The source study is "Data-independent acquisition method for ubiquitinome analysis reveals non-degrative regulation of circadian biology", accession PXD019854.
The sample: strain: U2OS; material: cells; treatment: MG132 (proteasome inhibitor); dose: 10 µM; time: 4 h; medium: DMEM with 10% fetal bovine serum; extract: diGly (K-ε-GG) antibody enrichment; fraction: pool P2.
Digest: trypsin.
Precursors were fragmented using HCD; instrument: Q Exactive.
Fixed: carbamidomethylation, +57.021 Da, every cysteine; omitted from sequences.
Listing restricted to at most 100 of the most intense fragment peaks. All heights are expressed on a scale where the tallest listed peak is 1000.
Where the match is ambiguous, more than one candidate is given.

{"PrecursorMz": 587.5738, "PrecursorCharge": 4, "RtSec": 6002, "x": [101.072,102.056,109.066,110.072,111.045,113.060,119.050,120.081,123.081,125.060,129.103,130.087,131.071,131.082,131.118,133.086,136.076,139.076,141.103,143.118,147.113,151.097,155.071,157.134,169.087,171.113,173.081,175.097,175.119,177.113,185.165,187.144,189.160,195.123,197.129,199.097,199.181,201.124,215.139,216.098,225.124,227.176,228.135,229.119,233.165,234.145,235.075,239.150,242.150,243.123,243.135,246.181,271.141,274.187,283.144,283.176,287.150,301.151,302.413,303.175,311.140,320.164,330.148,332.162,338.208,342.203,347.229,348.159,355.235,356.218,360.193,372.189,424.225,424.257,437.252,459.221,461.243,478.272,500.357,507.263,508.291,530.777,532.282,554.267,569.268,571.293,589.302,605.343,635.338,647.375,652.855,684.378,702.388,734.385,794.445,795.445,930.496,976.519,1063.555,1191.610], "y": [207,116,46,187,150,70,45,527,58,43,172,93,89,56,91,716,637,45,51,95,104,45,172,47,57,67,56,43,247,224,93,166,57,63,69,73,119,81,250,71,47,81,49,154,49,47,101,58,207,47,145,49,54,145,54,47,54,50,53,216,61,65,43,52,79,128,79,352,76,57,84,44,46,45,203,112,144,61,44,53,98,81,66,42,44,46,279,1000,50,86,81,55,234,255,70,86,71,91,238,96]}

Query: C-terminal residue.
R (arginine).

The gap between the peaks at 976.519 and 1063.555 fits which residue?
The separation is 87.036, consistent with serine (S) at residue mass 87.032.

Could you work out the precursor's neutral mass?
It comes to 2346.266 Da, via (m/z − 1.00728) × 4.

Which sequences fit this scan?
M(ox)SLLQLVEILQSK(gg)EPAYVR [0.99]

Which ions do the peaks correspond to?
175.119 -> y_1, 274.187 -> y_2, 437.252 -> y_3, 508.291 -> y_4, 605.343 -> y_5, 303.175 -> y_5++, 734.385 -> y_6, 976.519 -> y_7, 1063.555 -> y_8, 532.282 -> y_8++, 1191.610 -> y_9, 652.855 -> y_10++, 235.075 -> b_2, 348.159 -> b_3, 461.243 -> b_4, 589.302 -> b_5, 702.388 -> b_6, 930.496 -> b_8, 330.148 -> b_3-H2O, 571.293 -> b_5-H2O, 684.378 -> b_6-H2O, 320.164 -> a_3, 332.162 -> PAY internal, 338.208 -> EIL-H2O internal, 342.203 -> LVE internal, 355.235 -> LLQ internal, 356.218 -> EIL internal, 459.221 -> SK(gg)E internal, 101.072 -> Q immonium, 102.056 -> E immonium, 136.076 -> Y immonium